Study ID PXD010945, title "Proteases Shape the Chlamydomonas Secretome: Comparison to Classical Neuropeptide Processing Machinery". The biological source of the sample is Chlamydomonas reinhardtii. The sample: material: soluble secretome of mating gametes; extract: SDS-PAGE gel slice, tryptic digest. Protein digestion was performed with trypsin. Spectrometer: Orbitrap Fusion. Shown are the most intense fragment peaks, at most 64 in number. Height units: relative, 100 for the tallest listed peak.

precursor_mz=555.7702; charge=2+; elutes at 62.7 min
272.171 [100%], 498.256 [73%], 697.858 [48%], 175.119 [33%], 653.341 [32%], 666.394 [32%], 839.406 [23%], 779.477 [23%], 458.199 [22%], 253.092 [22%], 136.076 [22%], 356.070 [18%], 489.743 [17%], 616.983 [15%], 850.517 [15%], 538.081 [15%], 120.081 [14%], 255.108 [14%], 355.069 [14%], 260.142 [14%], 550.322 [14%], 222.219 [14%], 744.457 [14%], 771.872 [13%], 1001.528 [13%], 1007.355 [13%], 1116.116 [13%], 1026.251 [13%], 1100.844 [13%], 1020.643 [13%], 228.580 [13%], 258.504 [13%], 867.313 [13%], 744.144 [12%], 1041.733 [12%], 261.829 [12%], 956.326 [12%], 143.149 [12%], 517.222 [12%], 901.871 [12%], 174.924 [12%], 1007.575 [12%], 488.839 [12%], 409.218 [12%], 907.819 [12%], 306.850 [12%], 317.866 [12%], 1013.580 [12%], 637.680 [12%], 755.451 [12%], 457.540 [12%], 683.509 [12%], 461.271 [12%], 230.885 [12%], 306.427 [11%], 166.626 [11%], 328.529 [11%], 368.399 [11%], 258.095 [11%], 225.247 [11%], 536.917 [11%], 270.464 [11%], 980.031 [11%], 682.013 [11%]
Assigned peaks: 175.119 (y1 +R), 409.218 (y3 +SF), 653.341 (y5 +PF), 839.406 (y7 +GE), 498.256 (y8(2+) +R), 458.199 (b4), 489.743 (y8-NH3(2+)), 255.108 (b2-NH3), 120.081 (immonium F)
Possible identities:
1. DRGEPFSFR | 99%
Modified residues: none
Monoisotopic mass: 1109.5254 Da
Mass error: +0.4 ppm
Share of listed intensity explained: 22%
Bond coverage: 5 of 8
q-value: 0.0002
Measured neutral mass: 1109.526 Da